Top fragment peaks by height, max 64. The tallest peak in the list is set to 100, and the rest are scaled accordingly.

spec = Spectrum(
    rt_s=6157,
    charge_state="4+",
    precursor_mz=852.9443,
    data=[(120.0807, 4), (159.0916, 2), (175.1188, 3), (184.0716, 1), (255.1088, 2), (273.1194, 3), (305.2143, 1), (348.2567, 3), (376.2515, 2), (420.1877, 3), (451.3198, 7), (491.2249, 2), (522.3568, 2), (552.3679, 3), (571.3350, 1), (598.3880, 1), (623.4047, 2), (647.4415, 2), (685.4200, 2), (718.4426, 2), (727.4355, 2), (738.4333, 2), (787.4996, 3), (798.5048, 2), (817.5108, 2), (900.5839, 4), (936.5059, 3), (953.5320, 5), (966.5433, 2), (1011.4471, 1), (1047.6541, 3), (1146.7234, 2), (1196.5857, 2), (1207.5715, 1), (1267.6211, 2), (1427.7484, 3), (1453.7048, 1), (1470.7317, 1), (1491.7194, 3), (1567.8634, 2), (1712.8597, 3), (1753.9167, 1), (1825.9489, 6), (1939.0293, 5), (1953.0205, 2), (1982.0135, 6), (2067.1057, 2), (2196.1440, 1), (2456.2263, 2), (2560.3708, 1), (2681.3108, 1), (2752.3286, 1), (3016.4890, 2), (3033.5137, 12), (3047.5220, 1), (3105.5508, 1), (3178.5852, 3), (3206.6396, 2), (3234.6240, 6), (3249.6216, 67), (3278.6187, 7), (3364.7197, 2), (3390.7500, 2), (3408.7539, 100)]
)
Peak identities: 175.1188 (y1), 571.3350 (y4), 727.4355 (y5), 953.5320 (y7), 1470.7317 (y11), 1753.9167 (y14), 1982.0135 (y16), 2752.3286 (y24), 3033.5137 (y27), 376.2515 (b1), 1427.7484 (b12), 1712.8597 (b15), 1825.9489 (b16), 1939.0293 (b17), 2196.1440 (b19), 2456.2263 (b21), 3234.6240 (b27), 936.5059 (y7-NH3), 1196.5857 (y9-NH3), 1267.6211 (y10-NH3), 1453.7048 (y11-NH3), 3016.4890 (y27-NH3), 348.2567 (a1), 3206.6396 (a27), 3408.7539 (precursor), 120.0807 (Imm-F), 159.0916 (Imm-W), 305.2143 (whole tag)
Shortlist:
* (tmtpro)-APALGGSFTGLEPMGLIWAMEPERPLWR, carrying a sodium ion in place of a proton (+21.982 Da) at an undetermined site, probability 40%
Neutral mass: 3407.748 Da

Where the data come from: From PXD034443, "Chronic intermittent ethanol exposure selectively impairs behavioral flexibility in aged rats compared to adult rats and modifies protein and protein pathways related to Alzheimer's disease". This sample is of Rattus norvegicus origin. Sample details: material: hippocampus; time: aged (70 weeks old at start); tmt mix: ethanol gavage and water gavage rats; fraction: 16. Protease: trypsin. The mass spectrometer was Q Exactive HF.